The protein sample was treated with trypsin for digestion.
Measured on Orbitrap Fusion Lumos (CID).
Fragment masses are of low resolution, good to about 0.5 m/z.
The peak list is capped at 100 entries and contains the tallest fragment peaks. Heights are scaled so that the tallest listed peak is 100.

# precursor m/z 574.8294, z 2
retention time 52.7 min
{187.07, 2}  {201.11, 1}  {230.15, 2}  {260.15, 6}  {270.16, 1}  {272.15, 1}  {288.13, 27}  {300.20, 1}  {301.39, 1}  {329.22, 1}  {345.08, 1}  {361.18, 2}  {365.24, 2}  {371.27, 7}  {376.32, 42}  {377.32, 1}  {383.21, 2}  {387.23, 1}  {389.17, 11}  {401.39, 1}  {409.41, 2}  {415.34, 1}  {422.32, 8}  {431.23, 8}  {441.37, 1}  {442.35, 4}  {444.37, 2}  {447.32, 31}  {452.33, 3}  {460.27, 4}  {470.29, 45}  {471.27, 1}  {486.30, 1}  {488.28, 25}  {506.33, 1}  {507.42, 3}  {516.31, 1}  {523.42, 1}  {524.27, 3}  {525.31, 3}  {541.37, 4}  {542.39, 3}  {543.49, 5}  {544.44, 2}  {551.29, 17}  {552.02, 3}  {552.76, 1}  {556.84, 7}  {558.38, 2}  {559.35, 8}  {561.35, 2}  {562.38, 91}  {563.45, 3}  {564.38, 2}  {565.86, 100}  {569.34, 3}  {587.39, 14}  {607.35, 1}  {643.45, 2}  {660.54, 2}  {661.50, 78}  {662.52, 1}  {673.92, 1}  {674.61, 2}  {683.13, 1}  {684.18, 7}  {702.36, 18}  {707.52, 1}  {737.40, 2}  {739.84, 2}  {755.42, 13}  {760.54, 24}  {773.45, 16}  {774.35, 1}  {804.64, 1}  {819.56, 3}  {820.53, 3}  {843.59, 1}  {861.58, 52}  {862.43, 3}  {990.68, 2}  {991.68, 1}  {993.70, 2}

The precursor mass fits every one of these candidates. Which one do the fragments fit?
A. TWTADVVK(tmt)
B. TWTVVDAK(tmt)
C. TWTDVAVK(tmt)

Result: B, TWTVVDAK(tmt).

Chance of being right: 0.99
Fragment ions: 376.32 [y1+] | 447.32 [y2+] | 562.38 [y3+] | 661.50 [y4+] | 760.54 [y5+] | 861.58 [y6+] | 431.23 [y6++] | 524.27 [y7++] | 288.13 [b2+] | 389.17 [b3+] | 488.28 [b4+] | 587.39 [b5+] | 702.36 [b6+] | 773.45 [b7+] | 371.27 [b3-H2O+] | 470.29 [b4-H2O+] | 569.34 [b5-H2O+] | 755.42 [b7-H2O+] | 260.15 [a2+] | 460.27 [a4+] | 559.35 [a5+] | 565.86 [precursor-H2O++] | 377.32 [y1+ M+1] | 471.27 [b4-H2O+ M+1] | 563.45 [y3+ M+1] | 662.52 [y4+ M+1] | 774.35 [b7+ M+1] | 862.43 [y6+ M+1]